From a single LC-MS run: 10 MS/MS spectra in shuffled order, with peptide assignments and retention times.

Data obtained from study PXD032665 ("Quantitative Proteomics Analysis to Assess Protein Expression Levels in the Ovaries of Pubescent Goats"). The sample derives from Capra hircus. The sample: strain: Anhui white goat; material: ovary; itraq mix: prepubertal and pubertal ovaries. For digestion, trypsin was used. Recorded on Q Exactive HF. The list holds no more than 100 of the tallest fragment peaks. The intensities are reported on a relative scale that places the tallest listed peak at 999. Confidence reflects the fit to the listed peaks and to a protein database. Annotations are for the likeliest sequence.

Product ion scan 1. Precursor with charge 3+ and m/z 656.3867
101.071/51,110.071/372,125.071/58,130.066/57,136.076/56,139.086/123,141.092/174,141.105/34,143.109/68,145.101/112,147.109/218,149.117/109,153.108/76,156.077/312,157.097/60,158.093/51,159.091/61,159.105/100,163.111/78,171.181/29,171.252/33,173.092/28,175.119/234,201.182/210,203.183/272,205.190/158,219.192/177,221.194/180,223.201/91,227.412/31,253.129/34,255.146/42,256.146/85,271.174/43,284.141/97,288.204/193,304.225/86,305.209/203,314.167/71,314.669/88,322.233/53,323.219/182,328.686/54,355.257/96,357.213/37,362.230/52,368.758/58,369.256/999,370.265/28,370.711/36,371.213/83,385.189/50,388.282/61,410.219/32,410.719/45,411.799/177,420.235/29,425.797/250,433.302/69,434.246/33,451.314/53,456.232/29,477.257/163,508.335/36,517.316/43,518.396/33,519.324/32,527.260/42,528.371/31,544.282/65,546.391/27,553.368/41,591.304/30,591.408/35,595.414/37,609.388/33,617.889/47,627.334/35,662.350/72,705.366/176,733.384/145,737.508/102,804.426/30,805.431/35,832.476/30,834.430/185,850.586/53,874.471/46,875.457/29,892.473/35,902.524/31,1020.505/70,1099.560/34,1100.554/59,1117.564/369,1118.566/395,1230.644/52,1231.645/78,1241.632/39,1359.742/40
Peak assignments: [(175.12, "y1"), (288.20, "y2"), (591.30, "y5"), (662.35, "y6"), (733.38, "y7"), (834.43, "y8"), (1020.51, "y9"), (1117.56, "y10"), (1230.64, "y11"), (737.51, "b1"), (369.26, "b1(2+)"), (850.59, "b2"), (425.80, "b2(2+)"), (617.89, "b5(2+)"), (158.09, "y1-NH3"), (271.17, "y2-NH3"), (1099.56, "y10-H2O"), (1100.55, "y10-NH3"), (609.39, "b5-NH3(2+)"), (527.26, "internal-PWTAA"), (159.09, "imm W"), (305.21, "intact tag"), (1118.57, "y10+i"), (1231.65, "y11+i")]
Hits:
* [+304.2054]-K[+304.2054]IPWTAASSELR: 0.99
RT (min): 40.0

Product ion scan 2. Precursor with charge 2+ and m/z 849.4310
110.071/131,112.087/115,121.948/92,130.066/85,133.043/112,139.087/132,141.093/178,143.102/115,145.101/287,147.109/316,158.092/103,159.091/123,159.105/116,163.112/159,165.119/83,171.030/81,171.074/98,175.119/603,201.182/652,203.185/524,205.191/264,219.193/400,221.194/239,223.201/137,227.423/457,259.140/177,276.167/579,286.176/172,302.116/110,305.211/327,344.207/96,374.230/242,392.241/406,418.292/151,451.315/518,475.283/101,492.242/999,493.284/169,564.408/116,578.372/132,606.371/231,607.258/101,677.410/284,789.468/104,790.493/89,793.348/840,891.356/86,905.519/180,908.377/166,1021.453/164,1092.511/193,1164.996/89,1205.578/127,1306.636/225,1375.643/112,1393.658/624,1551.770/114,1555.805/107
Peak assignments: [(175.12, "y1"), (276.17, "y2"), (492.24, "y4"), (607.26, "y5"), (793.35, "y6"), (908.38, "y7"), (1021.45, "y8"), (1092.51, "y9"), (1205.58, "y10"), (1306.64, "y11"), (392.24, "b1"), (493.28, "b2"), (606.37, "b3"), (677.41, "b4"), (790.49, "b5"), (905.52, "b6"), (158.09, "y1-NH3"), (259.14, "y2-NH3"), (891.36, "y7-NH3"), (475.28, "b2-H2O"), (578.37, "a3"), (286.18, "internal-TLA"), (112.09, "imm R-NH3"), (159.09, "imm W"), (305.21, "intact tag")]
Hits:
* [+304.2054]-STLAIDWDSETR: 0.99
RT (min): 43.2

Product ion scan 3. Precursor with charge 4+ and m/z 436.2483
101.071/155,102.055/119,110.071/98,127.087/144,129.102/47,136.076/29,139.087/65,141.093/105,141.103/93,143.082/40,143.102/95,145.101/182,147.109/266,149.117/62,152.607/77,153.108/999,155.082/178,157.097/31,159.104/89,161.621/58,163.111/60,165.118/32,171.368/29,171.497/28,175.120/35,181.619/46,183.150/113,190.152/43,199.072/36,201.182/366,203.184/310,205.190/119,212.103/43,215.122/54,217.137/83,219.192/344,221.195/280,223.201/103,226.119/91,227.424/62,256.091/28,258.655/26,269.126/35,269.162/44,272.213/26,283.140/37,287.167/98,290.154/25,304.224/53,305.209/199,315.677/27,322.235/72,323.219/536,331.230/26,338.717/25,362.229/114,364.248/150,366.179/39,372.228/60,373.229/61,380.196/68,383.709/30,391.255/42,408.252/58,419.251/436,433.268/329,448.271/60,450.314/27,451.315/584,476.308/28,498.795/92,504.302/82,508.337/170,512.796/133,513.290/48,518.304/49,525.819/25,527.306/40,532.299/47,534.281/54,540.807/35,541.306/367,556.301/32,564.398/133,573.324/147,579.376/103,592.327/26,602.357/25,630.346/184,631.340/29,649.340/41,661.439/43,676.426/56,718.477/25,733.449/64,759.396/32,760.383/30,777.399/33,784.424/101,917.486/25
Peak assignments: [(451.32, "y1"), (508.34, "y2"), (579.38, "y3"), (676.43, "y4"), (338.72, "y4(2+)"), (733.45, "y5"), (362.23, "b1"), (419.25, "b2"), (573.32, "b4"), (630.35, "b5"), (784.42, "b7"), (391.26, "a2"), (602.36, "a5"), (101.07, "imm Q"), (305.21, "intact tag")]
Hits:
* [+304.2054]-GGPGGPGPQGPAGK[+304.2054]: 0.99
RT (min): 24.9

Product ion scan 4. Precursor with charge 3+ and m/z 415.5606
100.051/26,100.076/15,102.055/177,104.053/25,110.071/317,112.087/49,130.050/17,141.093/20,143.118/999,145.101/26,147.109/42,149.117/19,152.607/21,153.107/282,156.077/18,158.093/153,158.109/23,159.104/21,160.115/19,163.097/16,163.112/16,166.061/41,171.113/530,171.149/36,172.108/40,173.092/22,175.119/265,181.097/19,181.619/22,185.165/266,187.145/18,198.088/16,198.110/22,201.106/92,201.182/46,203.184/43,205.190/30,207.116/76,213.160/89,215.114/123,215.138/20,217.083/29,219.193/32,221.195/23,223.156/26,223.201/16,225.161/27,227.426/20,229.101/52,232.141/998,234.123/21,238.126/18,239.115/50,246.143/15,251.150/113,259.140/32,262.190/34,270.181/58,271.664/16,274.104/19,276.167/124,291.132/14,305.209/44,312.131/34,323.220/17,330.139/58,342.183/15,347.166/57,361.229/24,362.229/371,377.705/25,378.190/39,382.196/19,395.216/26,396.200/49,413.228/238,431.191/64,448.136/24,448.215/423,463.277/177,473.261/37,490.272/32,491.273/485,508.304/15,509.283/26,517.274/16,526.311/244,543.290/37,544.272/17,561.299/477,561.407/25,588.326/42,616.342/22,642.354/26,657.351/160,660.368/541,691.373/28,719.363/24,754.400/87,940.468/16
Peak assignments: [(175.12, "y1"), (276.17, "y2"), (413.23, "y3"), (207.12, "y3(2+)"), (526.31, "y4"), (657.35, "y5"), (754.40, "y6"), (377.71, "y6(2+)"), (362.23, "b1"), (491.27, "b2"), (588.33, "b3"), (719.36, "b4"), (158.09, "y1-NH3"), (259.14, "y2-NH3"), (395.22, "y3-H2O"), (396.20, "y3-NH3"), (198.11, "y3-H2O(2+)"), (508.30, "y4-H2O"), (509.28, "y4-NH3"), (473.26, "b2-H2O"), (463.28, "a2"), (691.37, "a4"), (342.18, "internal-PML"), (102.06, "imm E"), (104.05, "imm M"), (110.07, "imm H"), (112.09, "imm R-NH3")]
Hits:
* [+304.2054]-GEPMLHTR: 0.99
RT (min): 23.1

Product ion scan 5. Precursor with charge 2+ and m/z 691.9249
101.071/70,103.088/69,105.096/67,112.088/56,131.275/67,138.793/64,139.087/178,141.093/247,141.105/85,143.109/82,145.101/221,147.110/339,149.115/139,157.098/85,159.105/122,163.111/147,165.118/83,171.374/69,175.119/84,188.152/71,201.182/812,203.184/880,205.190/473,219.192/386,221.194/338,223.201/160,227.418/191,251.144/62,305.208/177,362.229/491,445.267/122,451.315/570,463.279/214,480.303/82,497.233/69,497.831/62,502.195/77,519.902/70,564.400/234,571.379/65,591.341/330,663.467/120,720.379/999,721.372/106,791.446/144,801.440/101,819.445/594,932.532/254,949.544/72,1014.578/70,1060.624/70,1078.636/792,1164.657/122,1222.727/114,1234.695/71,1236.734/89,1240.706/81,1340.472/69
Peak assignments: [(451.32, "y1"), (564.40, "y2"), (663.47, "y3"), (362.23, "b1"), (463.28, "b2"), (591.34, "b3"), (720.38, "b4"), (819.45, "b5"), (932.53, "b6"), (445.27, "b2-H2O"), (801.44, "b5-H2O"), (101.07, "imm Q")]
Hits:
* [+304.2054]-GTQEVLK[+304.2054]: 0.99
RT (min): 27.9

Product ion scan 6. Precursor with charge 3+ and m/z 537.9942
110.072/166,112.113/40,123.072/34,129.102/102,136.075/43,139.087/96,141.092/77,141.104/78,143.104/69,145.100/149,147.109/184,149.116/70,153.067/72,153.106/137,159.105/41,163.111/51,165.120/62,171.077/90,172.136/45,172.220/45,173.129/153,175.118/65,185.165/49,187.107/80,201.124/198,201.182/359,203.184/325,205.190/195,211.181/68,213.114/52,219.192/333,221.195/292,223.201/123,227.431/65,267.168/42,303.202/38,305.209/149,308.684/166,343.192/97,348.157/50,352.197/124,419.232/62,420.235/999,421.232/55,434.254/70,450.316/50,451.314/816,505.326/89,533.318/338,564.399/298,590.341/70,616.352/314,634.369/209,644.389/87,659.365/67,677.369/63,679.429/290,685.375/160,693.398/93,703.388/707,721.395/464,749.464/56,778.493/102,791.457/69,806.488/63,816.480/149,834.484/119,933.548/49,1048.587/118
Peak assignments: [(451.31, "y1"), (564.40, "y2"), (679.43, "y3"), (778.49, "y4"), (420.24, "b1"), (533.32, "b2"), (634.37, "b3"), (721.40, "b4"), (834.48, "b5"), (933.55, "b6"), (1048.59, "b7"), (616.35, "b3-H2O"), (703.39, "b4-H2O"), (816.48, "b5-H2O"), (505.33, "a2"), (806.49, "precursor(2+)"), (305.21, "intact tag")]
Hits:
* [+304.2054]-DLTSIVDIK[+304.2054]: 0.99
RT (min): 47.5

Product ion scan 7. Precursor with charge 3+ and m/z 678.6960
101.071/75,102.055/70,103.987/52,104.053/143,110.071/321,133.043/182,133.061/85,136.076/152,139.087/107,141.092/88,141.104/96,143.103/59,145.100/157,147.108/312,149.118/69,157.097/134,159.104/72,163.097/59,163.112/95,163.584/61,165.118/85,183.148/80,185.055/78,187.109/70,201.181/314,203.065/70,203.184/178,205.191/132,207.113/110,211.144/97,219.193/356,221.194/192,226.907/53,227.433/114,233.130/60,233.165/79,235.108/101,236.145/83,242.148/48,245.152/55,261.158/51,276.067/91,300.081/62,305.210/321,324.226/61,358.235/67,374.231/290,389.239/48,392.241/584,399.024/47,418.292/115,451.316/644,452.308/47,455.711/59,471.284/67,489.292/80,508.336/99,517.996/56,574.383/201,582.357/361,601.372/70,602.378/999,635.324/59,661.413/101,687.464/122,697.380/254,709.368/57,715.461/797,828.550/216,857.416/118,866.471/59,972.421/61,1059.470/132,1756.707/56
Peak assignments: [(451.32, "y1"), (582.36, "y2"), (697.38, "y3"), (857.42, "y4"), (1059.47, "y6"), (392.24, "b1"), (489.29, "b2"), (602.38, "b3"), (715.46, "b4"), (828.55, "b5"), (471.28, "b2-H2O"), (574.38, "a3"), (687.46, "a4"), (183.15, "internal-PL-CO"), (185.06, "internal-SD-H2O"), (203.07, "internal-SD"), (207.11, "internal-FS-CO"), (211.14, "internal-PL"), (233.17, "internal-IF-CO"), (235.11, "internal-FS"), (261.16, "internal-IF"), (324.23, "internal-PLI"), (104.05, "imm M"), (133.04, "imm C(cam)"), (305.21, "intact tag")]
Hits:
* [+304.2054]-SPLIIFSDC[+57.0215]DMK[+304.2054]: 0.99
RT (min): 52.2

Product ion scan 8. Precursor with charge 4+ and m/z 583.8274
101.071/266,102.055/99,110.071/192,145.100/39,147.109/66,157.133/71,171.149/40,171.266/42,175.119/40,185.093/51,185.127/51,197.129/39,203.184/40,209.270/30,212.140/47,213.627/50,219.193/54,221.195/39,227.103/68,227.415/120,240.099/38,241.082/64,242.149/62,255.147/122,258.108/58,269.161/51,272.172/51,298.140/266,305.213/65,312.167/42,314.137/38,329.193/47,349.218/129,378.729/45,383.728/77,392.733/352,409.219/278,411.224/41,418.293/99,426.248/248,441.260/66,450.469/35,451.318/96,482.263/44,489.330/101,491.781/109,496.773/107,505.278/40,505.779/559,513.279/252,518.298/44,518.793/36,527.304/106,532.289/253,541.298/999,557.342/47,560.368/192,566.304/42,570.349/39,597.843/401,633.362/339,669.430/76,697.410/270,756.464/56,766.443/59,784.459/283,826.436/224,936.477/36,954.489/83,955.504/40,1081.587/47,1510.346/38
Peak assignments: [(175.12, "y1"), (272.17, "y2"), (329.19, "y3"), (426.25, "y4"), (213.63, "y4(2+)"), (513.28, "y5"), (697.41, "y7"), (826.44, "y8"), (954.49, "y9"), (418.29, "b1"), (489.33, "b2"), (560.37, "b3"), (349.22, "b4(2+)"), (784.46, "b5"), (392.73, "b5(2+)"), (441.26, "b6(2+)"), (505.78, "b7(2+)"), (1081.59, "b8"), (541.30, "b8(2+)"), (597.84, "b9(2+)"), (633.36, "b10(2+)"), (255.15, "y2-NH3"), (312.17, "y3-NH3"), (409.22, "y4-NH3"), (566.30, "y6-H2O"), (936.48, "y9-H2O"), (766.44, "b5-H2O"), (383.73, "b5-H2O(2+)"), (496.77, "b7-H2O(2+)"), (532.29, "b8-H2O(2+)"), (756.46, "a5"), (157.13, "internal-AL-CO"), (185.09, "internal-SP"), (185.13, "internal-AL"), (227.10, "internal-PE"), (240.10, "internal-QE-H2O"), (242.15, "internal-LQ"), (258.11, "internal-QE"), (298.14, "internal-PEA"), (411.22, "internal-PEAL"), (482.26, "internal-PEALA"), (101.07, "imm Q"), (102.06, "imm E"), (110.07, "imm H"), (305.21, "intact tag")]
Hits:
* [+304.2054]-LAAHSPEALALQELASPGPR: 0.99
RT (min): 49.0

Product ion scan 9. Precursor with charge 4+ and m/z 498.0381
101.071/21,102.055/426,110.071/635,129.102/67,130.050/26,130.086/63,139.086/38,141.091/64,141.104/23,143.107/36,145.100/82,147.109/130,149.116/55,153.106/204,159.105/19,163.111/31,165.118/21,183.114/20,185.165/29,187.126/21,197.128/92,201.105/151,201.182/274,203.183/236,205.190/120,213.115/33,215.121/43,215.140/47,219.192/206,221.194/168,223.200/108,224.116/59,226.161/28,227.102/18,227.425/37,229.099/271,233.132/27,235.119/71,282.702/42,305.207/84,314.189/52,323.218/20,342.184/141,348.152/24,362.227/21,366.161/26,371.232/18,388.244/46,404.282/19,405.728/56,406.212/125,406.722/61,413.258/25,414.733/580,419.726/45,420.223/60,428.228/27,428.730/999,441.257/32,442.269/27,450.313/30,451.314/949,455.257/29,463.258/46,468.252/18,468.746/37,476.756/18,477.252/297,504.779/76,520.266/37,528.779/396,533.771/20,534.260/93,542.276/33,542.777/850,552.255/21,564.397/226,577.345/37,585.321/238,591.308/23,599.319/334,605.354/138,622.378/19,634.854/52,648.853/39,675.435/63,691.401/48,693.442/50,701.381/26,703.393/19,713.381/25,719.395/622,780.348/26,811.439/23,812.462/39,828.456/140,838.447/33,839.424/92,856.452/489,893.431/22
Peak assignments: [(451.31, "y1"), (226.16, "y1(2+)"), (564.40, "y2"), (282.70, "y2(2+)"), (693.44, "y3"), (605.35, "b3"), (719.40, "b4"), (856.45, "b5"), (428.73, "b5(2+)"), (477.25, "b6(2+)"), (542.78, "b7(2+)"), (599.32, "b8(2+)"), (648.85, "b9(2+)"), (713.38, "b10(2+)"), (675.44, "y3-H2O"), (388.24, "y4-NH3(2+)"), (701.38, "b4-H2O"), (838.45, "b5-H2O"), (839.42, "b5-NH3"), (419.73, "b5-H2O(2+)"), (420.22, "b5-NH3(2+)"), (468.25, "b6-H2O(2+)"), (468.75, "b6-NH3(2+)"), (533.77, "b7-H2O(2+)"), (534.26, "b7-NH3(2+)"), (691.40, "a4"), (828.46, "a5"), (201.11, "internal-PM-CO"), (229.10, "internal-PM"), (235.12, "internal-HP"), (342.18, "internal-PML"), (101.07, "imm Q"), (102.06, "imm E"), (110.07, "imm H")]
Hits:
* [+304.2054]-TAQNHPMLVELK[+304.2054]: 0.99
RT (min): 37.3

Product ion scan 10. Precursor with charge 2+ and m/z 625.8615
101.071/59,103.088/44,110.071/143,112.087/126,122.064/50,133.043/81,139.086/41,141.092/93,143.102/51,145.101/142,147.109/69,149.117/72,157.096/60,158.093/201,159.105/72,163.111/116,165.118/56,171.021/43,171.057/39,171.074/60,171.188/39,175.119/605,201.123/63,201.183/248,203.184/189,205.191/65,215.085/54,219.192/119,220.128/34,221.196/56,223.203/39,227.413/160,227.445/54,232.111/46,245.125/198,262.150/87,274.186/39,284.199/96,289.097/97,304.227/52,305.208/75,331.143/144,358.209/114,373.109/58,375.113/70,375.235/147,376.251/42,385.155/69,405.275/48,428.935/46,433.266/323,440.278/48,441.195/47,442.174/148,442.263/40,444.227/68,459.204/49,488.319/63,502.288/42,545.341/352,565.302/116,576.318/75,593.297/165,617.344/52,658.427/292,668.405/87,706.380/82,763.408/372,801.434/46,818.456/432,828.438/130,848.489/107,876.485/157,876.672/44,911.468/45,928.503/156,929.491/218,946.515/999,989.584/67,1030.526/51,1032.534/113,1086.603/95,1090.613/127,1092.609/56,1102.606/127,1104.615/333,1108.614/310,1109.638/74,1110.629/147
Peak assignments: [(175.12, "y1"), (262.15, "y2"), (375.24, "y3"), (488.32, "y4"), (545.34, "y5"), (658.43, "y6"), (818.46, "y7"), (433.27, "b1"), (593.30, "b2"), (706.38, "b3"), (763.41, "b4"), (876.49, "b5"), (989.58, "b6"), (158.09, "y1-NH3"), (245.13, "y2-NH3"), (358.21, "y3-NH3"), (801.43, "y7-NH3"), (405.28, "a1"), (565.30, "a2"), (617.34, "precursor-NH3(2+)"), (284.20, "internal-LGL"), (331.14, "internal-C[+57.0215]LG"), (444.23, "internal-C[+57.0215]LGL"), (101.07, "imm Q"), (112.09, "imm R-NH3"), (133.04, "imm C(cam)")]
Hits:
* [+304.2054]-QC[+57.0215]LGLLSR: 0.99
RT (min): 36.9